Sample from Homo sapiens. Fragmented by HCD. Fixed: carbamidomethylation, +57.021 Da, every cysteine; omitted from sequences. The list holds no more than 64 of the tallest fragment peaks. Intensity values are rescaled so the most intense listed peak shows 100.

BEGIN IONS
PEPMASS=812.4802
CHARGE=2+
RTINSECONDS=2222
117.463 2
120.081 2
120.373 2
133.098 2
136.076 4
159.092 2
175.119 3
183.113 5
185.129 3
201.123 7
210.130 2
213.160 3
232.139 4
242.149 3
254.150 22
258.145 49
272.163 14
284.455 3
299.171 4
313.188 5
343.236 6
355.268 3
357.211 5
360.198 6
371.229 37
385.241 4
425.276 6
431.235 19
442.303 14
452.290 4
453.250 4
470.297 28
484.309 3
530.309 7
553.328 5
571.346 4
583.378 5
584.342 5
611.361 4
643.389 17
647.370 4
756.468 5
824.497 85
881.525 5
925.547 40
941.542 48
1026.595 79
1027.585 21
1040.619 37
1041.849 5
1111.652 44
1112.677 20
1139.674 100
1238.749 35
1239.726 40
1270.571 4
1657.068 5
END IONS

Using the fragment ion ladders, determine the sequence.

The precursor sits at m/z 812.4802 with charge 2+, so the neutral mass is 1622.946 Da.

y series | from C-terminus | start H2O + H+ (19.018):
y1 175.119: +156.101 = R
y2 232.139: +57.020 = G
y3 360.198: +128.059 = Q
y4 431.235: +71.037 = A
y5 530.309: +99.074 = V
y6 643.389: +113.080 = L/I
y7 756.468: +113.079 = L/I
y9 941.542: +185.074 = possibly A + N, or G + Q (order not shown)
y10 1040.619: +99.077 = V
y11 1111.652: +71.033 = A
y12 1239.726: +128.074 = Q
Intact peptide (MH+) less the final y ion: 384.23 = an open gap

Start at 1.007 (a proton) and follow the b series from the N-terminus:
b2 201.123: +200.116 = possibly L/I + S, or T + V (order not shown)
b3 272.163: +71.040 = A
b4 385.241: +113.078 = L/I
b6 584.342: +199.101 = possibly A + Q (order not shown)

These singly charged ions give only part of the sequence: {200.116}ALQAV{185.074}LLVAQGR. L stands for leucine or isoleucine, which have the same mass.

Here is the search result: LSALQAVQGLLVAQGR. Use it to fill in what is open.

200.116 Da is LS, whose residues add up to 200.116.
185.074 Da is QG, whose residues add up to 185.080.
The whole peptide comes to 1622.947 Da, against 1622.946 measured.

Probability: 0.99
Fragment matches: y1 at 175.119, y2 at 232.139, y3 at 360.198, y4 at 431.235, y5 at 530.309, y6 at 643.389, y7 at 756.468, y9 at 941.542, y10 at 1040.619, y11 at 1111.652, y12 at 1239.726, b2 at 201.123, b3 at 272.163, b4 at 385.241, b6 at 584.342, b2-18 at 183.113, b3-18 at 254.150, int. QAV at 299.171, int. ALQ at 313.188